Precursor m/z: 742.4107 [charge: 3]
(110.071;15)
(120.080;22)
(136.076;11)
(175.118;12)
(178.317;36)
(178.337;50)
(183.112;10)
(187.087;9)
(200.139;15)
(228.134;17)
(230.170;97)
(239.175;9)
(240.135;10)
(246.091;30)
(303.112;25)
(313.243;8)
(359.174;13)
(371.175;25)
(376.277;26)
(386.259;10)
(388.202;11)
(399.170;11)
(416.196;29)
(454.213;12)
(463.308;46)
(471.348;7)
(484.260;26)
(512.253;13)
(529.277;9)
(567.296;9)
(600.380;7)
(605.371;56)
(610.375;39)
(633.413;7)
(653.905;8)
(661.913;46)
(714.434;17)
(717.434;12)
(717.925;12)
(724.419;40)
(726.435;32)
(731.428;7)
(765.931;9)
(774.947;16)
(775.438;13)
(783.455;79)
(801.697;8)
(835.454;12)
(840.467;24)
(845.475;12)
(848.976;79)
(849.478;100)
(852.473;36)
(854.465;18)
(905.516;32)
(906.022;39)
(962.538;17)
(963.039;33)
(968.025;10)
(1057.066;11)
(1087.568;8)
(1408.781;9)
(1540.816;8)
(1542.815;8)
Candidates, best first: {"LGMNLMNELK(tmt)QNFSK(tmt)": "firm, 99%"}
Formula: C92[13C]8H167N23[15N]2O27S2
Calculated monoisotopic mass: 2224.2114 Da
Bond coverage: 12 of 14
Protein's organism: Homo sapiens
Marked peaks:
m/z 120.080: imm. F
m/z 200.139: internal NL-CO
m/z 228.134: internal NL
m/z 230.170: cleaved tag
m/z 246.091: internal MN
m/z 303.112: internal GMN
m/z 359.174: internal MNL
m/z 376.277: y1
m/z 388.202: a4
m/z 399.170: b4-NH3
m/z 416.196: b4
m/z 463.308: y2
m/z 471.348: internal LK(tmt)
m/z 512.253: b5-NH3
m/z 529.277: b5
m/z 605.371: y6^2
m/z 610.375: y3
m/z 661.913: y7^2
m/z 714.434: internal NELK(tmt)
m/z 717.434: y8-H2O^2
m/z 717.925: y8-NH3^2
m/z 724.419: y4
m/z 726.435: y8^2
m/z 774.947: y9-NH3^2
m/z 783.455: y9^2
m/z 835.454: y5-NH3
m/z 840.467: y10-NH3^2
m/z 848.976: y10^2
m/z 849.478: y10^2 isotope
m/z 852.473: y5
m/z 905.516: y11^2
m/z 906.022: y11^2 isotope
m/z 962.538: y12^2
m/z 963.039: y12^2 isotope

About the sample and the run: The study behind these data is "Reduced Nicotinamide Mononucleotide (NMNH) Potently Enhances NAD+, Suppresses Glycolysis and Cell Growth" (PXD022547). Sample source (organism): Homo sapiens. Recorded for this sample: material: cultured cells. The peptides result from digestion with trypsin. Tandem mass spectra were obtained on Orbitrap Fusion Lumos by means of HCD fragmentation.